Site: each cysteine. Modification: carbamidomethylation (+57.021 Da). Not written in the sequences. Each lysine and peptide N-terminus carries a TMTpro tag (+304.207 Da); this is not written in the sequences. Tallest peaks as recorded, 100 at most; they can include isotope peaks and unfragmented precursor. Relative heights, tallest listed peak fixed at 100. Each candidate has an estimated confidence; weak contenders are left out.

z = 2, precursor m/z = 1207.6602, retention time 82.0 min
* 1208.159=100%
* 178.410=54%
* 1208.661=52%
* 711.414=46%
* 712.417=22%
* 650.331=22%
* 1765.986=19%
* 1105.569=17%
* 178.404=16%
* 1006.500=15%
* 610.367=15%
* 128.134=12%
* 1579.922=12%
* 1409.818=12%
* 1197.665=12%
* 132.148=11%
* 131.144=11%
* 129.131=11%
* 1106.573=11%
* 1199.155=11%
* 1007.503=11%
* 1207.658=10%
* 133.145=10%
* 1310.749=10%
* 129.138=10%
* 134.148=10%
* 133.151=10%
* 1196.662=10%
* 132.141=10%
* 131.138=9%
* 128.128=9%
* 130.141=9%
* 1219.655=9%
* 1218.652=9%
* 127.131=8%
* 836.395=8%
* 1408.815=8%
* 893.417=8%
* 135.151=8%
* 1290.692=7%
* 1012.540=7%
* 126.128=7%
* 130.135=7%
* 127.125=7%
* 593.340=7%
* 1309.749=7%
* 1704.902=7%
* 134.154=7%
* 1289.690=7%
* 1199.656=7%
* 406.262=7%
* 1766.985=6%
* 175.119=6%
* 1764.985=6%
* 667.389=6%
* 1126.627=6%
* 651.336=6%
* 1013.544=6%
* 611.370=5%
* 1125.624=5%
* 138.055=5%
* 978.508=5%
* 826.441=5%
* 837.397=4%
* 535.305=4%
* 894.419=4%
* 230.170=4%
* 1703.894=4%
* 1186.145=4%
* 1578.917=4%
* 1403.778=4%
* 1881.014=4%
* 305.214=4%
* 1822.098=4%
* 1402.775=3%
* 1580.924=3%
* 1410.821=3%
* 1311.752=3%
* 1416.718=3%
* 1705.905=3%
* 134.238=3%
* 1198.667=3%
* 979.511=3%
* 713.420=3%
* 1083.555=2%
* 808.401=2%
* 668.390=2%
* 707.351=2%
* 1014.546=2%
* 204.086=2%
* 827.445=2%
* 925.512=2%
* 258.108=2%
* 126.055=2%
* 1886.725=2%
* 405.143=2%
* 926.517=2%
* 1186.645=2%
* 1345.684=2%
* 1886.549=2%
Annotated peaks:
175.119  y1 +R
610.367  y6
711.414  y7 +T
826.441  y8 +D
925.512  y9 +V
1012.540  y10 +S
1125.624  y11 +L
1196.662  y12 +A
1309.749  y13 +I
1408.815  y14 +V
1578.917  y16 +GI
1764.985  y18 +GE
406.262  b1 +T
535.305  b2 +E
650.331  b3 +D
707.351  b4 +G
836.395  b5 +E
893.417  b6 +G
1006.500  b7 +I
1105.569  b8 +V
1218.652  b9 +I
1289.690  b10 +A
1402.775  b11 +L
1703.894  b14 +SVD
593.340  y6-NH3
808.401  a5
978.508  a7
1199.155  parent-NH3^2
1207.658  parent^2
305.214  tag ion
126.128  tag reporter
127.125  tag reporter
127.131  tag reporter
128.128  tag reporter
128.134  tag reporter
129.131  tag reporter
129.138  tag reporter
130.135  tag reporter
130.141  tag reporter
131.138  tag reporter
131.144  tag reporter
132.141  tag reporter
132.148  tag reporter
133.145  tag reporter
133.151  tag reporter
134.148  tag reporter
134.154  tag reporter
135.151  tag reporter
611.370  y6+i
651.336  b3+i
712.417  y7+i
713.420  y7+2i
827.445  y8+i
837.397  b5+i
894.419  b6+i
926.517  y9+i
979.511  a7+i
1007.503  b7+i
1013.544  y10+i
1014.546  y10+2i
1106.573  b8+i
1126.627  y11+i
1197.665  y12+i
1198.667  y12+2i
1199.656  parent-NH3^2+i
1219.655  b9+i
1290.692  b10+i
1310.749  y13+i
1311.752  y13+2i
1403.778  b11+i
1409.818  y14+i
1410.821  y14+2i
1704.902  b14+i
1705.905  b14+2i
Putative peptide: TEDGEGIVIALSVDTPPAAVR, 99%
Mods: only the fixed ones; Molecular formula: C99[13C]7H177N25[15N]2O36; Precursor mass error: +1.4 ppm; Intensity explained: 65%; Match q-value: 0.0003; Protein match: Forkhead box protein K2 (FOXK2, Q01167); Organism: Homo sapiens; Order not shown by the fragments: P16-V20

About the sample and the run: The sample originates from Homo sapiens. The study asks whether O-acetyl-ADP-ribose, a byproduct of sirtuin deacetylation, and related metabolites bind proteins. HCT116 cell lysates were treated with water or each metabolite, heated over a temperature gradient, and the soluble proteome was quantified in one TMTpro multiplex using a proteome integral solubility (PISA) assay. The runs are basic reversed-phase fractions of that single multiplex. Enzyme used for proteolysis: trypsin. The spectra come from Orbitrap Fusion Lumos, and fragmentation was by HCD.